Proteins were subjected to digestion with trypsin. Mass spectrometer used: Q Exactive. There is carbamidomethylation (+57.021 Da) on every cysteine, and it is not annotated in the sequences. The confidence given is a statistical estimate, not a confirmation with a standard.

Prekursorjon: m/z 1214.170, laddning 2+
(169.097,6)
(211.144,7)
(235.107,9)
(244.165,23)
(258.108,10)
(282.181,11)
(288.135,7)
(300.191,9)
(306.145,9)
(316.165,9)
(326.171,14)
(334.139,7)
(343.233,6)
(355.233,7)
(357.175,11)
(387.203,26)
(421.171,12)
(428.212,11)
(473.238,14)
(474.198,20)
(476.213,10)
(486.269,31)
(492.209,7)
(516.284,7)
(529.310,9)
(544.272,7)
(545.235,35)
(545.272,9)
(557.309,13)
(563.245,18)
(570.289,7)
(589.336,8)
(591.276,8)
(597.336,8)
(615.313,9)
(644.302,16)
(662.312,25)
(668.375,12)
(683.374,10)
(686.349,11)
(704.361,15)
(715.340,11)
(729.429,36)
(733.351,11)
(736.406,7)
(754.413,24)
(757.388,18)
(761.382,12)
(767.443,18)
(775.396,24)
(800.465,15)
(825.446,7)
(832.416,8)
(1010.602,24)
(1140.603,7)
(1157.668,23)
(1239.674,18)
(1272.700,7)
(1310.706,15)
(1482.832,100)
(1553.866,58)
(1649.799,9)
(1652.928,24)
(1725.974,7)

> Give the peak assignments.
244.165 -> y2; 343.233 -> y3; 729.429 -> y7; 800.465 -> y8; 1010.602 -> y10; 1157.668 -> y11; 1272.700 -> y12; 1482.832 -> y14; 1553.866 -> y15; 1652.928 -> y16; 300.191 -> b3; 704.361 -> b7; 775.396 -> b8; 282.181 -> b3-H2O; 615.313 -> b6-H2O; 686.349 -> b7-H2O; 757.388 -> b8-H2O; 169.097 -> internal AP; 211.144 -> internal PI; 235.107 -> internal SF; 258.108 -> internal ADA; 288.135 -> internal SFA-H2O; 306.145 -> internal SFA; 316.165 -> internal PAF; 326.171 -> internal PID; 334.139 -> internal FAD; 357.175 -> internal DAAV; 387.203 -> internal APAF; 421.171 -> internal SFAD; 473.238 -> internal PIDF; 486.269 -> internal PAFAV; 570.289 -> internal PIDFP; 597.336 -> internal PIAPAF; 683.374 -> internal PIDFPI

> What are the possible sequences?
#1 IVSFADAAVAPIDFPIAPAFAVPK (99%)

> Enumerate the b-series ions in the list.
b3, b7 and b8.